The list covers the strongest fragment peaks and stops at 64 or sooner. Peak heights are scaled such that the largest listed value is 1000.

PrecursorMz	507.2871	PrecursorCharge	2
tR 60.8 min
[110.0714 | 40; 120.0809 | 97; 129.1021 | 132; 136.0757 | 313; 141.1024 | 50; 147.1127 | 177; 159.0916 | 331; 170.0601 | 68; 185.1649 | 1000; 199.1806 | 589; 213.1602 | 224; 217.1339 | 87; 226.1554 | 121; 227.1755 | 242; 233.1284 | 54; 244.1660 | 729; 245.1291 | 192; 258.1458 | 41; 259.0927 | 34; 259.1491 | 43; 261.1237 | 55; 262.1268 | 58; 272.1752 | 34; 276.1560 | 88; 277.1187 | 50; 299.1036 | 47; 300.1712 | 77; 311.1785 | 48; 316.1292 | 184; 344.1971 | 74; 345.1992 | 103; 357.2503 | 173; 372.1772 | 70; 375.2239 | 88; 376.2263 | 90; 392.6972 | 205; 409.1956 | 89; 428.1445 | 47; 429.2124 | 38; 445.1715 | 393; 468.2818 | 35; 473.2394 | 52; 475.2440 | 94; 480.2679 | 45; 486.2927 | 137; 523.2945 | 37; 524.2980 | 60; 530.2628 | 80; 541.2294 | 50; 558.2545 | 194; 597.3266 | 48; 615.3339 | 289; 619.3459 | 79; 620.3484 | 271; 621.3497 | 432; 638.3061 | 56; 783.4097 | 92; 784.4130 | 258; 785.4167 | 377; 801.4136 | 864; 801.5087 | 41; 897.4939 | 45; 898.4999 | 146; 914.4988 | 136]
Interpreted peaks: 129.10 is y1-H2O, 147.11 is y1, 159.09 is immonium W, 185.16 is a2, 213.16 is b2, 226.16 is y2-H2O, 244.17 is y2, 259.09 is internal EE, 272.18 is internal LW-CO, 300.17 is internal LW, 316.13 is internal WE, 357.25 is y3, 372.18 is internal EEL, 392.70 is y6-NH3++, 429.21 is internal LWE, 445.17 is internal WEE, 468.28 is y4-H2O, 486.29 is y4, 558.25 is internal LWEE, 597.33 is y5-H2O, 615.33 is y5, 783.41 is y6-H2O, 801.41 is y6, 914.50 is y7
Proposed sequence: VLWEELPK
P(correct): 99%
Next best: none
Modifications: none
Precursor mass error: +0.3 ppm
Bond coverage: 7 of 7
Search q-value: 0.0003
Source protein: Succinyl-CoA synthetase subunit beta (GQ588_06370, A0A857DJE4)
Location: 344-351
Organism: Dehalobacter restrictus
Residues whose order the peaks leave open: none

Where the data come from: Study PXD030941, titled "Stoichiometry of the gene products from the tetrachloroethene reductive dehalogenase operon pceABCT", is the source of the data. Source organism: Dehalobacter restrictus. Sonication lysis, ultracentrifugation into soluble and membrane fractions, RapiGest, reduction/alkylation, Trypsin/LysC digestion, C18 stage tip; nanoLC C18 150 min gradient on Orbitrap Exploris 480, DDA top10 HCD. Proteins were proteolysed with trypsin. Fragmentation: HCD; instrument: Orbitrap Exploris 480.